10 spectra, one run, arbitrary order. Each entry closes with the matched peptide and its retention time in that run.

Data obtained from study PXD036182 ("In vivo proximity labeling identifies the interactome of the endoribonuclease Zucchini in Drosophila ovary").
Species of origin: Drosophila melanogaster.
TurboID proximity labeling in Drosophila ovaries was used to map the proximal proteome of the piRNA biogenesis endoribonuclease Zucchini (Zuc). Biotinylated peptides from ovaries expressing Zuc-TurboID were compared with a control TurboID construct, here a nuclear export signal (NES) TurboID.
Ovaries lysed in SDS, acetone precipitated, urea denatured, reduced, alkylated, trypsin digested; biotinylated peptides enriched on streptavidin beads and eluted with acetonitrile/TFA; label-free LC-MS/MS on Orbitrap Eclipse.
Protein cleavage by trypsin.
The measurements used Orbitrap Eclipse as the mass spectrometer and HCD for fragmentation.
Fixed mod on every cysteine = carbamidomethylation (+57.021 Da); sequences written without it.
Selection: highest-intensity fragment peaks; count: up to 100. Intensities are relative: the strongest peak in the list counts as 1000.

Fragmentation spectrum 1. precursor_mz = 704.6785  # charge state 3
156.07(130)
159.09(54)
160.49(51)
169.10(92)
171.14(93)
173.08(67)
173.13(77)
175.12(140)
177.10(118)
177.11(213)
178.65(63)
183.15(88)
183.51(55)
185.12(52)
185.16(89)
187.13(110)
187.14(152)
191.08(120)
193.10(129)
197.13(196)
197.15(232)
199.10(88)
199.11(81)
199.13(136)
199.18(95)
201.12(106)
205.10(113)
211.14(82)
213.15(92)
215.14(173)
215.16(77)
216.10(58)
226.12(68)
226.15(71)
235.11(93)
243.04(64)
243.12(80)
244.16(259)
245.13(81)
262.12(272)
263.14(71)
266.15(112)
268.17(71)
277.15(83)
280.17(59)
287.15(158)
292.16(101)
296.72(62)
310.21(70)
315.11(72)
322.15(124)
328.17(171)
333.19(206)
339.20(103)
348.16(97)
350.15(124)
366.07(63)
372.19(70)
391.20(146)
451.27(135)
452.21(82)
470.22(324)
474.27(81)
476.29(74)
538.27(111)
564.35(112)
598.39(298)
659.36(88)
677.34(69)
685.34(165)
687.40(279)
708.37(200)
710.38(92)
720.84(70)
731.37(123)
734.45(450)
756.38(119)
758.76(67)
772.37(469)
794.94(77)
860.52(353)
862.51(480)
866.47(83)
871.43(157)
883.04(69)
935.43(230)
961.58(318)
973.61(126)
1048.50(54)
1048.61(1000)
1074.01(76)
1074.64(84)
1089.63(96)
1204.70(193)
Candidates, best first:
1) ITMLSQGVSM[Oxidation]LYSFFM[Oxidation]PK: 0.99
Labelled peaks: 187.14 is a2, 197.13 is b2-18, 215.14 is b2, 226.15 is y2-18, 244.16 is y2, 328.17 is b3-18, 391.20 is y3, 474.27 is y4-64, 538.27 is y4, 685.34 is y5, 708.37 is y6-64, 731.37 is b7, 772.37 is y6, 871.43 is y7-64, 935.43 is y7
Further peaks fit a co-eluting peptide: GFGVSVQGIIIYR [z=2] - 175.12 is y1, 205.10 is b2, 262.12 is b3, 451.27 is y3, 564.35 is y4, 734.45 is y6, 862.51 is y7, 961.58 is y8, 1048.61 is y9, 1204.70 is y11
Retention time: 79.0 min

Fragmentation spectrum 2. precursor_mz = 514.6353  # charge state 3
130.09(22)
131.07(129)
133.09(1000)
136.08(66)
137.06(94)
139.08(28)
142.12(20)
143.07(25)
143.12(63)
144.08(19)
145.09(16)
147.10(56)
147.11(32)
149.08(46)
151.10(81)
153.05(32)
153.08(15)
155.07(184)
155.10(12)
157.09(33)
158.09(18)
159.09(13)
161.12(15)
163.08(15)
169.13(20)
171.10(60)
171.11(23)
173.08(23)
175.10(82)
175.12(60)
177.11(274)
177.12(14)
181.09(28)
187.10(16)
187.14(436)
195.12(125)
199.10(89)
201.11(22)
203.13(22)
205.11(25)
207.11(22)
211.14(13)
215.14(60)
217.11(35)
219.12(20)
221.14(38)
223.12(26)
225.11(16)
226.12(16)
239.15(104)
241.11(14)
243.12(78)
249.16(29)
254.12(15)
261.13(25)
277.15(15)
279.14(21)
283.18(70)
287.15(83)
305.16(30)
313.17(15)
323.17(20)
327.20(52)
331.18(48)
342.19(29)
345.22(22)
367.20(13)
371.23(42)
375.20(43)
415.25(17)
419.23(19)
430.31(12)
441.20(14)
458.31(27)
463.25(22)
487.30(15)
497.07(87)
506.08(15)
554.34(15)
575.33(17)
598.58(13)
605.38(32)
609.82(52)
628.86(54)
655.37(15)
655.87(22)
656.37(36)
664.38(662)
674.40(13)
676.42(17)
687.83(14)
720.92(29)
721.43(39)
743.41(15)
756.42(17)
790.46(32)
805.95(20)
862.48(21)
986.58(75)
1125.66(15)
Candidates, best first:
1) TIANRPVNAFLGIR: 0.99
Labelled peaks: 158.09 is y1-17, 175.12 is y1, 187.14 is a2, 215.14 is b2, 342.19 is internal ANR, 345.22 is y3, 458.31 is y4, 605.38 is y5, 628.86 is y11^2, 655.87 is y12-17^2, 664.38 is y12^2, 676.42 is y6, 720.92 is y13^2, 721.43 is y13^2 iso1, 790.46 is y7, 986.58 is y9, 1125.66 is y10-17
Retention time: 37.1 min

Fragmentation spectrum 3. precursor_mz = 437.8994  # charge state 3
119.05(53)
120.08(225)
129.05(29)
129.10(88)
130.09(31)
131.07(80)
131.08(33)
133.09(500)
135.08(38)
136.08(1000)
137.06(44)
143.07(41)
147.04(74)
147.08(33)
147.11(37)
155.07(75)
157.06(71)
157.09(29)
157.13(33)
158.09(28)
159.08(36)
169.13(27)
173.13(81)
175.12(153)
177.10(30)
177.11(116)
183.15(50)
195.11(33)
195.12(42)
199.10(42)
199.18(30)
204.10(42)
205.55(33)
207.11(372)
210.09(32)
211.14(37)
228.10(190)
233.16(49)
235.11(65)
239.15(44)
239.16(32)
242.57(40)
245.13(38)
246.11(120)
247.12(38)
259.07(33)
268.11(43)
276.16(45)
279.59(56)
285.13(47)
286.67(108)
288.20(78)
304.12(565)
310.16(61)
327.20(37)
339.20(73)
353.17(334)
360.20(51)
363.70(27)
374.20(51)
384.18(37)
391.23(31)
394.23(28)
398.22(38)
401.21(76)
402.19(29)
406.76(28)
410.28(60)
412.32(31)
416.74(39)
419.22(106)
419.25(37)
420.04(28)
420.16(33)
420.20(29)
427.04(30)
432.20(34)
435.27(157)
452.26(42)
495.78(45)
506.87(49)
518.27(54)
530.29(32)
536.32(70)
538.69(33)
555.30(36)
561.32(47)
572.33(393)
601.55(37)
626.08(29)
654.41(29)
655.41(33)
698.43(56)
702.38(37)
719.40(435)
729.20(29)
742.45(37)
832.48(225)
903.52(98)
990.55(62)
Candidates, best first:
1) YASSALFHFLR: 0.99
Labelled peaks: 120.08 is immonium F, 131.08 is internal AS-28, 136.08 is immonium Y, 158.09 is y1-17, 159.08 is internal AS, 175.12 is y1, 207.11 is a2, 228.10 is internal ASS-18, 235.11 is b2, 246.11 is internal ASS, 285.13 is internal FH, 286.67 is y4^2, 288.20 is y2, 360.20 is y5^2, 398.22 is internal LFH, 416.74 is y6^2, 432.20 is internal FHF, 435.27 is y3, 452.26 is y7^2, 495.78 is y8^2, 530.29 is y9-18^2, 555.30 is y4-17, 572.33 is y4, 702.38 is y5-17, 719.40 is y5, 832.48 is y6, 903.52 is y7, 990.55 is y8
Retention time: 48.4 min

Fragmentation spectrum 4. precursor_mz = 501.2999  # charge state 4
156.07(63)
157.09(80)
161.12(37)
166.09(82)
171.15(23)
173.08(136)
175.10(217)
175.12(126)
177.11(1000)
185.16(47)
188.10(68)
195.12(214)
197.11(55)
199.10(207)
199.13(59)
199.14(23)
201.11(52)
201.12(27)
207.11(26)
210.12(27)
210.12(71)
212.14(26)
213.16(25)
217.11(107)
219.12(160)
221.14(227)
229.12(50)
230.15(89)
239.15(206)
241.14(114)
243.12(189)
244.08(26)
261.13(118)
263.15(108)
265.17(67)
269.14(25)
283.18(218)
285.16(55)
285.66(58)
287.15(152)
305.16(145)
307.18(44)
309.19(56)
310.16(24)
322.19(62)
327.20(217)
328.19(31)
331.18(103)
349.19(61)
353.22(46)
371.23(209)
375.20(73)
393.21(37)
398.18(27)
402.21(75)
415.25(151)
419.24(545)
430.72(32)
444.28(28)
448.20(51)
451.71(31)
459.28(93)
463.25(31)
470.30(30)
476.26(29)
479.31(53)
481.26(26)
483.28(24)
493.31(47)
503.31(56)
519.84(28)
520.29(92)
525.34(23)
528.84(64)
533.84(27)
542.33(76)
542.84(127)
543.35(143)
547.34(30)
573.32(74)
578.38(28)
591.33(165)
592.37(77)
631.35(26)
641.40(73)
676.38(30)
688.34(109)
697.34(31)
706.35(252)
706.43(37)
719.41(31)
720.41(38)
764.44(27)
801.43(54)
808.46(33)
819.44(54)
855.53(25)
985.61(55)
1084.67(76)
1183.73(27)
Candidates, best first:
1) TKTLVKNSIVVIDATPFR: 0.99
Labelled peaks: 175.12 is y1, 210.12 is y3^2, 212.14 is b2-18, 230.15 is b2, 305.16 is y2-17, 322.19 is y2, 328.19 is internal VID, 402.21 is y3-17, 419.24 is y3, 444.28 is b4, 493.31 is b9^2, 520.29 is y4, 525.34 is b5-18, 533.84 is b10-18^2, 542.84 is b10^2, 543.35 is b5, 573.32 is y5-18, 591.33 is y5, 592.37 is b11^2, 688.34 is y6-18, 706.35 is y6, 706.43 is b13^2, 801.43 is y7-18, 819.44 is y7, 985.61 is b9, 1084.67 is b10
Retention time: 38.5 min

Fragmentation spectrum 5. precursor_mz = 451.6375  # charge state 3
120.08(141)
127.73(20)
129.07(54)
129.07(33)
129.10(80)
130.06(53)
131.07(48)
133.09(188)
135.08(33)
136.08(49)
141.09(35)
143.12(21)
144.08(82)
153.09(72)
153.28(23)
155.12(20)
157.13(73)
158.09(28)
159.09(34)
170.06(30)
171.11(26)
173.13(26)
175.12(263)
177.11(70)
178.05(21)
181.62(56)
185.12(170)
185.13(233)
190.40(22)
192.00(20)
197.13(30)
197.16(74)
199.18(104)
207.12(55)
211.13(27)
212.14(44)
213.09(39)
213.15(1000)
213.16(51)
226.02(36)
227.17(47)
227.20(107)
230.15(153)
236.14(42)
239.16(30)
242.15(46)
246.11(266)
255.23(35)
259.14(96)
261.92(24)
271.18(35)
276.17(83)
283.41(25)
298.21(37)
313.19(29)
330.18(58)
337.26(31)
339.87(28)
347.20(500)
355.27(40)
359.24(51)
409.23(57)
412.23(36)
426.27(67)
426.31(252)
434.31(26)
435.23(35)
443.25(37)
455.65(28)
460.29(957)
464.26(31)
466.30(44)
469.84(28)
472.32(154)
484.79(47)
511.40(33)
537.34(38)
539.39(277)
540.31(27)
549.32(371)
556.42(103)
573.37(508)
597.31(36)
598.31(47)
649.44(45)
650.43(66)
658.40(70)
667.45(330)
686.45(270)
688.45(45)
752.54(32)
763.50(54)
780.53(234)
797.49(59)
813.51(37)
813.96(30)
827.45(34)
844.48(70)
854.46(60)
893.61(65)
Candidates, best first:
1) KLIALQLLLATR: 0.99
Labelled peaks: 157.13 is internal IA-28, 158.09 is y1-17, 175.12 is y1, 185.13 is internal IA, 199.18 is internal LI-28, 227.17 is internal LI, 242.15 is internal LQ, 259.14 is y2-17, 276.17 is y2, 298.21 is internal LIA, 313.19 is internal ALQ, 330.18 is y3-17, 337.26 is b3-18, 347.20 is y3, 355.27 is b3, 426.27 is internal IALQ, 426.31 is b4, 460.29 is y4, 511.40 is a5, 539.39 is b5, 573.37 is y5, 649.44 is b6-18, 650.43 is b6-17, 667.45 is b6, 686.45 is y6, 752.54 is a7, 763.50 is b7-17, 780.53 is b7, 797.49 is y7-17, 893.61 is b8
Retention time: 64.5 min

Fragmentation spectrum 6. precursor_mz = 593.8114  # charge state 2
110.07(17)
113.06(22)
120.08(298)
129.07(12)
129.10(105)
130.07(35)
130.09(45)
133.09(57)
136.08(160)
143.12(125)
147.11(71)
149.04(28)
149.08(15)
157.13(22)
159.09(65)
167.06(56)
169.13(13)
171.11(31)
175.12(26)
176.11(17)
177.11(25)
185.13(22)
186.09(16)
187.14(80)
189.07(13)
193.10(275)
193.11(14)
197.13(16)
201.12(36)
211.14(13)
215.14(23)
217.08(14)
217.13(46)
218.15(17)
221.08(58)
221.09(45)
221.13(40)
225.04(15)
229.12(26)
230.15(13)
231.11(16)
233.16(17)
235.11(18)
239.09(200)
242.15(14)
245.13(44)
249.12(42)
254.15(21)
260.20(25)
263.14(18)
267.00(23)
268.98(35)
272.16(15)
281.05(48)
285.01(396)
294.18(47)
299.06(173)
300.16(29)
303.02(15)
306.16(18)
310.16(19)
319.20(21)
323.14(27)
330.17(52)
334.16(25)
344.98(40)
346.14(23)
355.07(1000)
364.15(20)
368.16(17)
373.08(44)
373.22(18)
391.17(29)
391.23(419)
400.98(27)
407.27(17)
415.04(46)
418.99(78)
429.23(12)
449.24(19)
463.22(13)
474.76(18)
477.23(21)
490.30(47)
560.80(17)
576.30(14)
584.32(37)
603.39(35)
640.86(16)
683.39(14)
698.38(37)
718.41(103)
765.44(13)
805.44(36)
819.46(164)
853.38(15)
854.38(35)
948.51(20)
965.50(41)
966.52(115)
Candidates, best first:
1) GYFTDLVPFK: 0.99
Labelled peaks: 120.08 is immonium F, 129.10 is y1-18, 130.09 is y1-17, 136.08 is immonium Y, 147.11 is y1, 193.10 is a2, 221.09 is b2, 294.18 is y2, 330.17 is internal TDL, 346.14 is internal FTD-18, 364.15 is internal FTD, 368.16 is b3, 373.22 is y3-18, 391.23 is y3, 429.23 is internal TDLV, 474.76 is y8-18^2, 477.23 is internal FTDL, 490.30 is y4, 603.39 is y5, 718.41 is y6, 819.46 is y7, 948.51 is y8-18, 966.52 is y8
Retention time: 54.2 min

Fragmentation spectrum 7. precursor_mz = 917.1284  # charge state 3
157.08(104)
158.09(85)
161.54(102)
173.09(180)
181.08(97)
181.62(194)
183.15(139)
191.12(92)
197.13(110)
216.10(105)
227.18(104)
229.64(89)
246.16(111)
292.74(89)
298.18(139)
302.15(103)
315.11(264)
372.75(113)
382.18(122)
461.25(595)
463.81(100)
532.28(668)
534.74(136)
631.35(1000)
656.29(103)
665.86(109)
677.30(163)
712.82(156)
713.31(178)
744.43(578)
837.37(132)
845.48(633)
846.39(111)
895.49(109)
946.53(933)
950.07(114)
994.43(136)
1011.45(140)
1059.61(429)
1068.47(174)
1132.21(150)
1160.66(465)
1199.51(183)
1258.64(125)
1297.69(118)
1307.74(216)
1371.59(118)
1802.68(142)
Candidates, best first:
1) FAYNTGPLM[Oxidation]GMATAFTLTTLVATNAR: 0.98
Labelled peaks: 158.09 is y1-17, 173.09 is internal AT, 191.12 is a2, 216.10 is internal NT, 246.16 is y2, 382.18 is b3, 461.25 is y4, 532.28 is y5, 631.35 is y6, 744.43 is y7, 845.48 is y8, 946.53 is y9, 994.43 is b9-17, 1011.45 is b9, 1059.61 is y10, 1068.47 is b10, 1160.66 is y11, 1199.51 is b11, 1307.74 is y12, 1371.59 is b13
Retention time: 83.3 min

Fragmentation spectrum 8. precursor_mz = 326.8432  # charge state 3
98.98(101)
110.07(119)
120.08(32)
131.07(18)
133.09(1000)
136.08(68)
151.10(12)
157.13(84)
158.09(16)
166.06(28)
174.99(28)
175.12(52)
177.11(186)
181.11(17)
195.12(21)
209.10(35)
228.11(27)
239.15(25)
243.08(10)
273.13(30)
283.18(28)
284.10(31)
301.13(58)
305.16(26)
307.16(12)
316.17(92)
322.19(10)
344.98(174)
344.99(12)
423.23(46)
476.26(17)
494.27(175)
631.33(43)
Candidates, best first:
1) AIYHATFR: 0.99
Labelled peaks: 110.07 is immonium H, 120.08 is immonium F, 136.08 is immonium Y, 157.13 is a2, 158.09 is y1-17, 175.12 is y1, 305.16 is y2-17, 307.16 is y5-18^2, 316.17 is y5^2, 322.19 is y2, 423.23 is y3, 476.26 is y4-18, 494.27 is y4, 631.33 is y5
Retention time: 10.8 min

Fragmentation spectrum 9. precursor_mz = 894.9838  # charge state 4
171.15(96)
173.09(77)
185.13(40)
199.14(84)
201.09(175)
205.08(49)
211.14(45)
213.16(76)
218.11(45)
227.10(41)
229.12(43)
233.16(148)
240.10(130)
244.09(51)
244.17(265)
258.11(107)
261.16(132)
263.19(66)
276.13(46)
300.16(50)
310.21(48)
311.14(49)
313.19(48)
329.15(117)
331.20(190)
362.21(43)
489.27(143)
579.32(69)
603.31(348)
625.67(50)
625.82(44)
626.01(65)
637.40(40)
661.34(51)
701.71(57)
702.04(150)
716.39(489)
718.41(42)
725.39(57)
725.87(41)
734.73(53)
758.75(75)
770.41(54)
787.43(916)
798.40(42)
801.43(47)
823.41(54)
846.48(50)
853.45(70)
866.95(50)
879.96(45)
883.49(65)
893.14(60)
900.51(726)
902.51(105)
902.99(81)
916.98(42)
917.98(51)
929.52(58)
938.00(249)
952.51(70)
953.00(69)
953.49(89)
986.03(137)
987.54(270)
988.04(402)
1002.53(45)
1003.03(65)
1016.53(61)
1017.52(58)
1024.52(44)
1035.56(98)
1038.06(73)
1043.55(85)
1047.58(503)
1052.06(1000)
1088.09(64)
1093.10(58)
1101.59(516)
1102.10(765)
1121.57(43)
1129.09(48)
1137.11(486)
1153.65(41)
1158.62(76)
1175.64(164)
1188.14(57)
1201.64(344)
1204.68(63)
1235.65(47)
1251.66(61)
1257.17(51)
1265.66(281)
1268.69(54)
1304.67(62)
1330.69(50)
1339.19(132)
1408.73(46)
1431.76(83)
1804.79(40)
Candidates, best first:
1) VVATPHLGASTSEAQVRVAVEVAEQFIALNGTSPK: 0.99
Labelled peaks: 171.15 is a2, 173.09 is internal AT, 185.13 is internal IA, 199.14 is b2, 201.09 is internal EA, 229.12 is internal VE, 233.16 is internal FI-28, 240.10 is internal EQ-18, 244.17 is y2, 258.11 is internal EQ, 261.16 is internal FI, 276.13 is internal QF, 300.16 is internal AVE, 311.14 is internal EAQ-18, 313.19 is y3-18, 329.15 is internal EAQ, 331.20 is y3, 489.27 is y5, 579.32 is y11-18^2, 603.31 is y6, 625.67 is b19^3, 625.82 is b13^2, 626.01 is b19^3 iso1, 661.34 is b14^2, 701.71 is b21^3, 716.39 is y7, 734.73 is b22^3, 787.43 is y8, 846.48 is b9, 883.49 is y9-17, 893.14 is b26^3, 900.51 is y9, 938.00 is b19^2, 987.54 is b20^2, 988.04 is b20^2 iso1, 1043.55 is b21-17^2, 1047.58 is y10, 1052.06 is b21^2, 1101.59 is b22^2, 1102.10 is b22^2 iso1, 1137.11 is b23^2, 1158.62 is y11-17, 1175.64 is y11, 1201.64 is b24^2, 1265.66 is b25^2, 1304.67 is y12, 1330.69 is b26-17^2, 1339.19 is b26^2
Retention time: 71.8 min

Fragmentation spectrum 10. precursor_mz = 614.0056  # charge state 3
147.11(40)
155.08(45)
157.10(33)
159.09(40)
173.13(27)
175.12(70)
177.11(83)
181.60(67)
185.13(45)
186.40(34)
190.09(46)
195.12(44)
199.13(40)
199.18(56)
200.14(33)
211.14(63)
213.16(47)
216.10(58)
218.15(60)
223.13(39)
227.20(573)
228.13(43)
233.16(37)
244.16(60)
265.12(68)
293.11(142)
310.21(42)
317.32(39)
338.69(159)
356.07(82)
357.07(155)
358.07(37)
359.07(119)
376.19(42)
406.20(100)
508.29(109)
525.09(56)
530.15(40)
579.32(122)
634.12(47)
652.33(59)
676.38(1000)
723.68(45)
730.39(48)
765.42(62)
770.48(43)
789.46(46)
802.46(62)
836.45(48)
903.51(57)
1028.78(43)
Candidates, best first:
1) YEIVFLATNIPALGYR: 0.99
Labelled peaks: 175.12 is y1, 185.13 is internal LA, 200.14 is internal NI-28, 211.14 is internal IP, 213.16 is internal IV, 216.10 is internal TN, 228.13 is internal NI, 265.12 is a2, 293.11 is b2, 338.69 is y6^2, 406.20 is b3, 508.29 is y4, 579.32 is y5, 652.33 is b5, 676.38 is y6, 765.42 is b6, 789.46 is y7, 836.45 is b7
Retention time: 69.8 min